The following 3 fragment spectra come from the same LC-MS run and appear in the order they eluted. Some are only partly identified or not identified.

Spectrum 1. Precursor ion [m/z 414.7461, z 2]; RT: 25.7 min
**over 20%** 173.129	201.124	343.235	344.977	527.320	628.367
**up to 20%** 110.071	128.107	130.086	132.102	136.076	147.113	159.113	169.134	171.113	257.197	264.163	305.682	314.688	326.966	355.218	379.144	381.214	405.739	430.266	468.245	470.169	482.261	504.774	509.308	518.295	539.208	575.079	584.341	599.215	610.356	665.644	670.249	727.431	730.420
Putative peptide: TVTPSPVK
Match confidence: 98%
Calculated monoisotopic mass: 827.4753 Da; Mass error: +2.9 ppm; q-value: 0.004; Order taken from the database: P6-V7
Peaks accounted for: 130.09 = y1-NH3, 147.11 = y1, 173.13 = a2, 201.12 = b2, 264.16 = y5 2+, 305.68 = y6-H2O 2+, 314.69 = y6 2+, 343.24 = y3, 355.22 = y7-H2O 2+, 381.21 = b4-H2O, 405.74 = prec-H2O 2+, 430.27 = y4, 468.25 = b5-H2O, 509.31 = y5-H2O, 527.32 = y5, 610.36 = y6-H2O, 628.37 = y6, 727.43 = y7

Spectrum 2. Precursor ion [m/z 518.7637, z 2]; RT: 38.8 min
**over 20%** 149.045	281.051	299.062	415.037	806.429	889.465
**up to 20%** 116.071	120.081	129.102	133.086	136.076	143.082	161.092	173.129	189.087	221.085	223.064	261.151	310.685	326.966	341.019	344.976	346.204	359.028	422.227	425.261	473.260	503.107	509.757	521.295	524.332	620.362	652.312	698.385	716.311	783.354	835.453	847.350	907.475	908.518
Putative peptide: ETDAVFLLE
Match confidence: 45%
Close rivals: another sequence or form - 55%
Peaks accounted for: 120.08 = imm. F, 509.76 = prec-H2O 2+, 521.30 = y4, 620.36 = y5, 806.43 = y7, 889.47 = b8, 907.48 = y8

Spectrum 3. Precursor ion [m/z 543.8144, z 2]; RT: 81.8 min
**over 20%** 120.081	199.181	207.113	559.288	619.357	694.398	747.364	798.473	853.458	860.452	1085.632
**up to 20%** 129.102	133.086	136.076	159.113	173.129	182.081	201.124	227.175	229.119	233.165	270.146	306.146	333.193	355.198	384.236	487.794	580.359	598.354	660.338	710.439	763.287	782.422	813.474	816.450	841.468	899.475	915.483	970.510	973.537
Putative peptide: IIISTPEKW
Match confidence: 99%
Calculated monoisotopic mass: 1085.6121 Da; Mass error: +2.0 ppm; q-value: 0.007; Order taken from the database: P6-E7, K8-W9
Peaks accounted for: 199.18 = a2, 227.18 = b2, 333.19 = y2, 355.20 = int PEK, 559.29 = y4, 660.34 = y5, 747.36 = y6, 860.45 = y7, 973.54 = y8

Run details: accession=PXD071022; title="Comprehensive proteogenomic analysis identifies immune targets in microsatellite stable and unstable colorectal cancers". Organism(s): Homo sapiens. Sample conditions: material: primary tumor tissue (colon); clinical group: gastrointestinal stromal tumor; extract: HLA class I peptides (W6/32 immunoprecipitation). The peptides under study were measured in the absence of a protease digestion step. Mass spectrometer: Orbitrap Ascend.